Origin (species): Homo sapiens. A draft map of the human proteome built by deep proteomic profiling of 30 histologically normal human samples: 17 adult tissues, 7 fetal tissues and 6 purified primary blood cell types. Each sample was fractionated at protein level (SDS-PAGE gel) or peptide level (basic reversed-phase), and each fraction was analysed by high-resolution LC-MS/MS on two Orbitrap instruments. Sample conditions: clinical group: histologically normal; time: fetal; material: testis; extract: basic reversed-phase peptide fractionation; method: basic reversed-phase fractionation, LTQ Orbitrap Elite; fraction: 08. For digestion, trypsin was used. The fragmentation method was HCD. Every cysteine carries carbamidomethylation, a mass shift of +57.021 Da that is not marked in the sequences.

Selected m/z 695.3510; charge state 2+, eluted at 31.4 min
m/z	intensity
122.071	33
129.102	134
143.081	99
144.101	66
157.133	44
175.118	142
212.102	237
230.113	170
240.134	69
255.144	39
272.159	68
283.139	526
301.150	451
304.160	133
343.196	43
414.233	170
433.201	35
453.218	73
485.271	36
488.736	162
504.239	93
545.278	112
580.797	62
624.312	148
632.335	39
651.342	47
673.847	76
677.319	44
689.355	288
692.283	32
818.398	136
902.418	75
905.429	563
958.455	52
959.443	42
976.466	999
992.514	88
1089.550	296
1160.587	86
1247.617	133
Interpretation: (+43.01)-VSAIASEGKAEER 0.99
Modifications: carbamylation on the N-terminus; Monoisotopic mass: 1388.6896 Da; Mass error: -1.5 ppm; Share of listed intensity explained: 88%; Backbone bonds with an ion: 12 of 12; Protein: Negative elongation factor B (NELFB, Q8WX92); Taxon: Homo sapiens; Residues whose order the peaks leave open: none
Peak assignments:
122.071	33	unknown
129.102	134	unknown
143.081	99	b1
144.101	66	unknown
157.133	44	unknown
175.118	142	y1
212.102	237	b2-H2O
230.113	170	b2
240.134	69	unknown
255.144	39	unknown
272.159	68	internal SAI
283.139	526	b3-H2O
301.150	451	b3
304.160	133	y2
343.196	43	internal SAIA
414.233	170	b4
433.201	35	y3
453.218	73	y8++
485.271	36	b5
488.736	162	y9++
504.239	93	y4
545.278	112	y10++
580.797	62	y11++
624.312	148	y12++
632.335	39	y5
651.342	47	unknown
673.847	76	unknown
677.319	44	unknown
689.355	288	y6
692.283	32	unknown
818.398	136	y7
902.418	75	unknown
905.429	563	y8
958.455	52	y9-H2O
959.443	42	y9-NH3
976.466	999	y9
992.514	88	unknown
1089.550	296	y10
1160.587	86	y11
1247.617	133	y12